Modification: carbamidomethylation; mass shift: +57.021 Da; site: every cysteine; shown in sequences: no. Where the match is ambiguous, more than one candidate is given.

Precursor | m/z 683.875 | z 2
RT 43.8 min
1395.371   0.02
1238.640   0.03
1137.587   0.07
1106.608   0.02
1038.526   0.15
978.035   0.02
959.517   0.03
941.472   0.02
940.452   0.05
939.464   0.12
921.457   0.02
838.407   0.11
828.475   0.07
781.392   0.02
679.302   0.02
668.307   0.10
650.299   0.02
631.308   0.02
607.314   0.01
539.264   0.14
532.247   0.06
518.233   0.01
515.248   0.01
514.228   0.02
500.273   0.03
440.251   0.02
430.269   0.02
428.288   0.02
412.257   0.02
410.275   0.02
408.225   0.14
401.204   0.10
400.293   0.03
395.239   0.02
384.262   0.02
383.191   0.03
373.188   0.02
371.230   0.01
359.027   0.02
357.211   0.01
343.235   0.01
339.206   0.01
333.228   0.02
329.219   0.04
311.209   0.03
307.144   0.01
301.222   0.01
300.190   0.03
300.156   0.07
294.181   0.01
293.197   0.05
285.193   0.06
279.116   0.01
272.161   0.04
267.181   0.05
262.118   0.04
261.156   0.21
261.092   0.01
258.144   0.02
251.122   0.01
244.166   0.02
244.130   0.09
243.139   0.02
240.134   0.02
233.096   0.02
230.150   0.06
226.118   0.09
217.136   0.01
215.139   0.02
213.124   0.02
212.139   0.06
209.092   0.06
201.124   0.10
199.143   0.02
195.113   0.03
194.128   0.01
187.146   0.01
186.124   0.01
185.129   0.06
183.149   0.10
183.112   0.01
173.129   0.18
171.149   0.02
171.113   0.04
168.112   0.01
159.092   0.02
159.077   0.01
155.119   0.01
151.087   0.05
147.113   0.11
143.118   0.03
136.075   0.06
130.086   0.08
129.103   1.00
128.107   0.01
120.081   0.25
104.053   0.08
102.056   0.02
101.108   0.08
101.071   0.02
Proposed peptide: KTVVTGIEMFNK
Match probability: 0.99
Not ruled out: -
Molecular formula: C61H103N15O18S
Monoisotopic mass: 1365.7326 Da
Cleavages seen: 11 of 11
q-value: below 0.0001
Precursor neutral mass: 1365.735 Da
Labelled peaks:
m/z 101.108: a(1)+
m/z 102.056: E immonium
m/z 104.053: M immonium
m/z 120.081: F immonium
m/z 129.103: y(1)-H2O+
m/z 130.086: y(1)-NH3+
m/z 143.118: GI-CO internal
m/z 147.113: y(1)+
m/z 159.077: TG internal
m/z 171.113: GI internal
m/z 171.149: VV-CO internal
m/z 173.129: TV-CO internal
m/z 183.112: TV-H2O internal
m/z 199.143: VV internal
m/z 201.124: TV internal
m/z 212.139: b(2)-H2O+
m/z 213.124: b(2)-NH3+
m/z 230.150: b(2)+
m/z 233.096: EM-CO internal
m/z 240.134: VTG-H2O internal
m/z 244.130: y(2)-NH3+
m/z 251.122: MF-CO internal
m/z 258.144: VTG internal
m/z 261.092: EM internal
m/z 261.156: y(2)+
m/z 262.118: FN internal
m/z 272.161: TGI internal
m/z 279.116: MF internal
m/z 300.156: GIE internal
m/z 300.190: TVV internal
m/z 301.222: a(3)+
m/z 311.209: b(3)-H2O+
m/z 329.219: b(3)+
m/z 357.211: VVTG internal
m/z 371.230: VTGI internal
m/z 400.293: a(4)+
m/z 401.204: TGIE internal
m/z 408.225: y(3)+
m/z 410.275: b(4)-H2O+
m/z 428.288: b(4)+
m/z 539.264: y(4)+
m/z 650.299: y(5)-H2O+
m/z 668.307: y(5)+
m/z 781.392: y(6)+
m/z 828.475: b(8)+
m/z 838.407: y(7)+
m/z 921.457: y(8)-H2O+
m/z 939.464: y(8)+
m/z 959.517: b(9)+
m/z 1038.526: y(9)+
m/z 1137.587: y(10)+
m/z 1238.640: y(11)+

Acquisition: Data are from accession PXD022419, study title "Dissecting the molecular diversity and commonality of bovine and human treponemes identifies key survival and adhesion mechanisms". Recorded for this sample: material: cell pellet. The enzyme used for digestion was trypsin. Instrument used: Q Exactive.